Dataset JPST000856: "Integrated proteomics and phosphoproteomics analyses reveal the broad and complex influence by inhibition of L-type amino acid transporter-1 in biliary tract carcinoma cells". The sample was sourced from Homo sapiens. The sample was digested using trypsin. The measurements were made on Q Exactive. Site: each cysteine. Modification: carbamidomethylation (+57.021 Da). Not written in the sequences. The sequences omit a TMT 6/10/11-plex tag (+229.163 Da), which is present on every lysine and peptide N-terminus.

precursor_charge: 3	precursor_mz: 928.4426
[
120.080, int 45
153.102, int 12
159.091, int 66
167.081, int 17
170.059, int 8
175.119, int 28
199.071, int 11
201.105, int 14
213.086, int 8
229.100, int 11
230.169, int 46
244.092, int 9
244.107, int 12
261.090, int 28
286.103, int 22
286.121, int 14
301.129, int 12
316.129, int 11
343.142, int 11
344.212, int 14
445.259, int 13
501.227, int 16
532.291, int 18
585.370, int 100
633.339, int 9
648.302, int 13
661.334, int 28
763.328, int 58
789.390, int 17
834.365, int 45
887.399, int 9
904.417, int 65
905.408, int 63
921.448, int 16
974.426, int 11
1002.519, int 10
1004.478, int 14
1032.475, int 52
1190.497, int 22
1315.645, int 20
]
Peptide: SSEDDAASESFLPSEGASSDPVTLR
Estimated confidence: 0.90
Modified residues: only the fixed ones | Elemental formula: C113[13C]4H184N29[15N]O48 | Calculated monoisotopic mass: 2782.2984 Da | Precursor error: +2.7 ppm | Explained intensity: 48% | Organism: Homo sapiens
Peak assignments:
175.119: y1 +R
585.370: y5
1002.519: y10
1315.645: y13 +PSE
648.302: b4
763.328: b5 +D
834.365: b6 +A
905.408: b7 +A
887.399: b7-H2O
974.426: b8-H2O
1190.497: b10-H2O
213.086: internal DP
120.080: imm F
230.169: whole tag